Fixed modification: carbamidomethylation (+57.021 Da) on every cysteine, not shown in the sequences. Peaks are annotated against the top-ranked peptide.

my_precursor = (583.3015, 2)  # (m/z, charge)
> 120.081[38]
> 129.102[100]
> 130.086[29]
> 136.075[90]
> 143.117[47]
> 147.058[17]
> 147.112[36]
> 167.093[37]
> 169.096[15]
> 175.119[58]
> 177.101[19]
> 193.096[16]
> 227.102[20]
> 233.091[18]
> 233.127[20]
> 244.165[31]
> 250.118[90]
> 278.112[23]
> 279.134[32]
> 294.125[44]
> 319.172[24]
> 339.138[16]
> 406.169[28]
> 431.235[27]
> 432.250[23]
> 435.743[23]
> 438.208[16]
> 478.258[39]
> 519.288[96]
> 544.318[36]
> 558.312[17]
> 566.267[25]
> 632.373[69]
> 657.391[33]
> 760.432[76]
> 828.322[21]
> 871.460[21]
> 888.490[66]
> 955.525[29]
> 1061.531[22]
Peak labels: 175.119 (y1 +R); 319.172 (y3 +SG); 432.250 (y4 +L); 519.288 (y5 +S); 632.373 (y6 +I); 760.432 (y7 +Q); 888.490 (y8 +Q); 278.112 (b2 +NY); 406.169 (b3 +Q); 871.460 (y8-NH3); 435.743 (y8-H2O 2+); 250.118 (a2); 136.075 (immonium Y)
Best match: NYQQISLSGR
Confidence: 99%
Modifications: none | Chemical formula: C49H80N16O17 | Precursor error: -0.2 ppm | Matched intensity: 46% | Backbone bonds with an ion: 7 of 9 | Residues whose order the peaks leave open: N1-Y2, S8-G9

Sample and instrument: Source organism: Arabidopsis thaliana. Recorded for this sample: material: anthers; time: flower stage 12-15; extract: immunoprecipitate. Proteolysis: trypsin. These are HCD spectra acquired on LTQ.